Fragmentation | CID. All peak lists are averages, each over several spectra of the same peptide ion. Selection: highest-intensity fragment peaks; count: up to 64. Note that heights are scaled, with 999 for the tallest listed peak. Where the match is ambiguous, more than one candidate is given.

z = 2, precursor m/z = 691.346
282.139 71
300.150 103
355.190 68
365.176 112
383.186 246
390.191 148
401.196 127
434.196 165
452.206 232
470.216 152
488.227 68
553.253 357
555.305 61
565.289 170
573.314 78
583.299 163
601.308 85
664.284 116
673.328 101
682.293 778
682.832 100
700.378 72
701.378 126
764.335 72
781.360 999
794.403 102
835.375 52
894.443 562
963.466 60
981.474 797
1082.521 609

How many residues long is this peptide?
Peptide length = 12 residues.

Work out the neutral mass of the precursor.
First m/z − 1.00728, then × 2: 1380.677 Da.

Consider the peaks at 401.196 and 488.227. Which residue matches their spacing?
The gap equals 87.031 and corresponds to serine (S), which has a residue mass of 87.032.

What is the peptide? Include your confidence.
EGLTSLVEYNEK
Est. probability: 99%

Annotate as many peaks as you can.
b3-H2O (282.139) | b3 (300.150) | b4-H2O (383.186) | y3 (390.191) | b4 (401.196) | b5-H2O (470.216) | b5 (488.227) | y4 (553.253) | a6 (573.314) | b6-H2O (583.299) | b6 (601.308) | y5-H2O (664.284) | y5 (682.293) | b7 (700.378) | y6-NH3 (764.335) | y6 (781.360) | y7 (894.443) | y8-H2O (963.466) | y8 (981.474) | y9 (1082.521)

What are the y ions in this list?
y3, y4, y5, y6, y7, y8 and y9.